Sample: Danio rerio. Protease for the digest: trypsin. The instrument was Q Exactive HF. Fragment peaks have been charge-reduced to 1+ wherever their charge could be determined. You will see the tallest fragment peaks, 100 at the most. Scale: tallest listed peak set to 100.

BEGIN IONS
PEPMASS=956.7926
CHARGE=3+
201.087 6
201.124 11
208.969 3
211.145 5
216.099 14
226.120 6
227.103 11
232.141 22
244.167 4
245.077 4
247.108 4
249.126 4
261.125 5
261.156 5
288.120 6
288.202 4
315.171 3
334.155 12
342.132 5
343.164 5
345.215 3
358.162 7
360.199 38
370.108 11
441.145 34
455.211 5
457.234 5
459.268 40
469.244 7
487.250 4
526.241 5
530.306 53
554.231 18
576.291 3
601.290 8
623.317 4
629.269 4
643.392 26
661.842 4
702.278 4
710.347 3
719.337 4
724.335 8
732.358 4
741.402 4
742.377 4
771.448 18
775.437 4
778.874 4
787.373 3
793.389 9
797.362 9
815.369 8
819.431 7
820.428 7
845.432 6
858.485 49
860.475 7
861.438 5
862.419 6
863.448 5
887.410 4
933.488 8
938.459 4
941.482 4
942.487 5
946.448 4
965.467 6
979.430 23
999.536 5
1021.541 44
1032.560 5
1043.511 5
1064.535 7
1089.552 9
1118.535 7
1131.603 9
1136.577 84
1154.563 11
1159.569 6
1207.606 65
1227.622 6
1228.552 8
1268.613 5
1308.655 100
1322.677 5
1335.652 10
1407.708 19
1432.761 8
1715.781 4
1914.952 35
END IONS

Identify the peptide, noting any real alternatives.
#1 SVSSPEDLC(cam)SLASQVTADYSQLAVQGR, near certain

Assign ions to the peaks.
201.124  int SL
216.099  int SQ
227.103  int PE
232.141  y2
245.077  int ED
288.120  int TAD
342.132  int PED
343.164  b4-18
358.162  int EDL
360.199  y3
455.211  int PEDL
459.268  y4
530.306  y5
643.392  y6
702.278  int PEDLC(cam)S
771.448  y7
797.362  b8-18
815.369  b8
858.485  y8
1021.541  y9
1136.577  y10
1207.606  y11
1228.552  b12-18
1308.655  y12
1407.708  y13
1715.781  b17-17

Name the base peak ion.
At m/z 1308.655: y12, corresponding to the last 12 residues (TADYSQLAVQGR), charge 1+.

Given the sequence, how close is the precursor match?
Calculated m/z: 956.7942; error: -1.7 ppm.

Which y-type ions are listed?
y2, y3, y4, y5, y6, y7, y8, y9, y10, y11, y12 and y13.